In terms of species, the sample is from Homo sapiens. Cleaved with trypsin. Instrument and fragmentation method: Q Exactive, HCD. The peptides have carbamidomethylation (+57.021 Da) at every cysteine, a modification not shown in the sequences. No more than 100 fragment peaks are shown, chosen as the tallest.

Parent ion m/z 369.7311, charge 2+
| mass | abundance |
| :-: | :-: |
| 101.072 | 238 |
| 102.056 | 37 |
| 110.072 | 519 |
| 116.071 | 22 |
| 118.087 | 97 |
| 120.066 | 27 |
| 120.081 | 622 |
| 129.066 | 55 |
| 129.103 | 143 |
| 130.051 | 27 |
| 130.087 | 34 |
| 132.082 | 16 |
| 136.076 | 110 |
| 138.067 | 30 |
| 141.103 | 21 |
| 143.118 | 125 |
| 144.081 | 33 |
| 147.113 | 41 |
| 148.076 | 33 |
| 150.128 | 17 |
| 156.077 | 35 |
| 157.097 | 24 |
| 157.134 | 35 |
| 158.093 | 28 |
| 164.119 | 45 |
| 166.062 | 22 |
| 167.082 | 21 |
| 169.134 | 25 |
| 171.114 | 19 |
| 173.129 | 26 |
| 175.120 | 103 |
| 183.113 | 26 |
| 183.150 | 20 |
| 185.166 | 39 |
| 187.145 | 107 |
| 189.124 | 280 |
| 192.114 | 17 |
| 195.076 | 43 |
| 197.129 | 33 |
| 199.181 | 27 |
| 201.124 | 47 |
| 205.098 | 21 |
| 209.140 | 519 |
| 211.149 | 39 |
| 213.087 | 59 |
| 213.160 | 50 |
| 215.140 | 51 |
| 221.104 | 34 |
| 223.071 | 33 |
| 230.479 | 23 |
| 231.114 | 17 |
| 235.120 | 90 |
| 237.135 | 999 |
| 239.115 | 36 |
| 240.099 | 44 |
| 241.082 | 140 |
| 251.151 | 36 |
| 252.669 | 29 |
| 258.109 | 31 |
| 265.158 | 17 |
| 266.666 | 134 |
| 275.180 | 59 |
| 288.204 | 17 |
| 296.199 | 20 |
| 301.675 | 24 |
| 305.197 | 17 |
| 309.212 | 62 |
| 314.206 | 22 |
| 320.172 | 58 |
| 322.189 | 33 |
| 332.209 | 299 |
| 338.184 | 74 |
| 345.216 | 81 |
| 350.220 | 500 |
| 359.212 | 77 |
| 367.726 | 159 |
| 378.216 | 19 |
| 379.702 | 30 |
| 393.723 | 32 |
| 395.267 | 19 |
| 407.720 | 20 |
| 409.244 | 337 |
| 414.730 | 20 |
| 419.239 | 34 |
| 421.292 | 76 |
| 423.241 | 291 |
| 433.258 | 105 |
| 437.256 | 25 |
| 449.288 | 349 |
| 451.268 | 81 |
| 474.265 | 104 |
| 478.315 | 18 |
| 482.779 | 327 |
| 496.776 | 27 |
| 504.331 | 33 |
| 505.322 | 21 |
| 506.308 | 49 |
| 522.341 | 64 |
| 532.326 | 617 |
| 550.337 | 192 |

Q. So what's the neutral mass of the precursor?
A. 737.448 Da, calculated as (m/z − 1.00728) × 2.

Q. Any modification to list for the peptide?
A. No, there is none to report.

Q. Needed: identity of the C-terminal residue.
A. G, that is, glycine.

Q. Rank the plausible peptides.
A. HVLVTLG 0.90

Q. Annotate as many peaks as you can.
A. b2 = 237.135; b5-H2O = 532.326; a2 = 209.140; immonium H = 110.072; b3 = 350.220; b4 = 449.288; y2 = 189.124; b5 = 550.337; b5-H2O++ = 266.666; int(TL-CO) = 187.145; a4 = 421.292; a5 = 522.341; int(TL) = 215.140; int(VL) = 213.160; int(VT) = 201.124; int(VL-CO) = 185.166; int(TL-H2O) = 197.129; int(VT-H2O) = 183.113; int(VT-CO) = 173.129; int(LVT) = 314.206; int(LVT-H2O) = 296.199; y2-H2O = 171.114